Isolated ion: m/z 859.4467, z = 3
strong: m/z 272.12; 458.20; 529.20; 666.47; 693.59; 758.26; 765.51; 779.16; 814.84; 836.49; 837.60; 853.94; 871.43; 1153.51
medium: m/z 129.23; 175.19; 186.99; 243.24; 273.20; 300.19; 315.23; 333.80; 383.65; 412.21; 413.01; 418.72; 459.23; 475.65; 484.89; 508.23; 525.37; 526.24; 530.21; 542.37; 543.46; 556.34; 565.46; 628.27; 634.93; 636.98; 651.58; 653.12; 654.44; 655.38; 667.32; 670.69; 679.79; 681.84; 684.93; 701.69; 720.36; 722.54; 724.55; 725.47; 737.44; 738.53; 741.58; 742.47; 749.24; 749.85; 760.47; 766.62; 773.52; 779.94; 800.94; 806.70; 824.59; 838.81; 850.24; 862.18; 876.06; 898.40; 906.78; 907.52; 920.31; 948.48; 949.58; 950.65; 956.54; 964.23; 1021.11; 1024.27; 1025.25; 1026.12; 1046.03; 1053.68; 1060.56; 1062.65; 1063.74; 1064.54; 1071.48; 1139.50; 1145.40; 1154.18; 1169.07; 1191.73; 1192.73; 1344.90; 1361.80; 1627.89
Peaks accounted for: 175.19 y1, 272.12 y2, 333.80 y6^2, 458.20 y4, 459.23 y4 isotope, 475.65 y9^2, 529.20 y5, 530.21 y5 isotope, 543.46 b15^3, 636.98 b12^2, 651.58 b6, 653.12 y12^2, 666.47 y6, 667.32 y6 isotope, 681.84 y13^2, 693.59 b13^2, 720.36 b7-H2O or b21-H2O^3, 738.53 b7, 758.26 b14^2, 760.47 y21^3, 765.51 y7, 766.62 y7 isotope, 779.16 y22^3, 814.84 b15^2, 836.49 y8, 862.18 b16-H2O^2, 871.43 b16^2, 906.78 b17^2, 920.31 y17^2, 949.58 y9, 950.65 y9 isotope, 1062.65 y10, 1063.74 y10 isotope, 1071.48 y20^2, 1139.50 y21^2, 1153.51 b22^2, 1191.73 y11, 1192.73 b23-H2O^2, 1344.90 y13-NH3, 1361.80 y13, 1627.89 b15
Putative peptide: LKGHTNSYGEQGIELLAVHAGEPR (confidence 99%)
Molecular formula: C112H178N34O36 | Matched intensity: 59% | Neutral mass: 2575.318 Da | Residues the ladder does not order: L1-K2, T5-N6, Y8-Q11, G21-E22

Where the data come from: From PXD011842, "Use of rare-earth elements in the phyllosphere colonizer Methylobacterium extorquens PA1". The sample is from Methylorubrum extorquens PA1. Conditions of this sample: strain: PA1; material: bacterial cells. Enzymatic digestion was performed using trypsin. Mass spectrometer: Orbitrap Fusion. Fragmentation method: HCD. Fragment masses are of low resolution, good to about 0.5 m/z.